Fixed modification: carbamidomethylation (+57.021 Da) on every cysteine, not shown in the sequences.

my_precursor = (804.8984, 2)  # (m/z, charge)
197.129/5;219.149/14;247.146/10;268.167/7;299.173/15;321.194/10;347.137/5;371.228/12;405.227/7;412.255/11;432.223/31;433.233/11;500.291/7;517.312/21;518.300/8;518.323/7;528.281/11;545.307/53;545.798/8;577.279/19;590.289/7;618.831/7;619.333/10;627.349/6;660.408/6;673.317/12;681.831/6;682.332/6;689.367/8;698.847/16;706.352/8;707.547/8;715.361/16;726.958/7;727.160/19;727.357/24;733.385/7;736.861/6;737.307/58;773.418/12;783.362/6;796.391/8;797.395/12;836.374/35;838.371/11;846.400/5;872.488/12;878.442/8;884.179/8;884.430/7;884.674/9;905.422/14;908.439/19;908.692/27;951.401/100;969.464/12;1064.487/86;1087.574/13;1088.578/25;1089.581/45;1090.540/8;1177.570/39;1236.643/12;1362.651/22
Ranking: {"FVGQIIDVCGDVMR": 0.99}
Elemental formula: C69H113N19O21S2 | Intensity explained: 55% | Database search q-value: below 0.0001 | Observed mass: 1607.782 Da | Order taken from the database: F1-V2, G3-Q4, G10-D11, V12-R14
Fragment ions:
y8: 951.401
y9: 1064.487
y6: 737.307
b5: 545.307
y10: 1177.570
y7: 836.374
b4: 432.223
y12: 1362.651
a5: 517.312
y5: 577.279
int. GQI: 299.173
a2: 219.149
y12-NH3++: 673.317
b7: 773.418
b8: 872.488
b5-NH3: 528.281
int. GQII: 412.255
b2: 247.146
parent-NH3++: 796.391
y3: 405.227
y12++ M+1: 682.332
y12++: 681.831

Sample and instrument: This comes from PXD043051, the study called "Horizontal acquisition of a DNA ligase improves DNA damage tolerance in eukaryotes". Material from Adineta vaga was analysed. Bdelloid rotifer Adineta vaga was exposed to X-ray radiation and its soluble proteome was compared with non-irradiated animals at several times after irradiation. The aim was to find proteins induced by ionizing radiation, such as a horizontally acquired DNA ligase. Conditions of this sample: material: whole animal soluble protein extract. The peptides result from digestion with trypsin. Instrument = timsTOF Pro.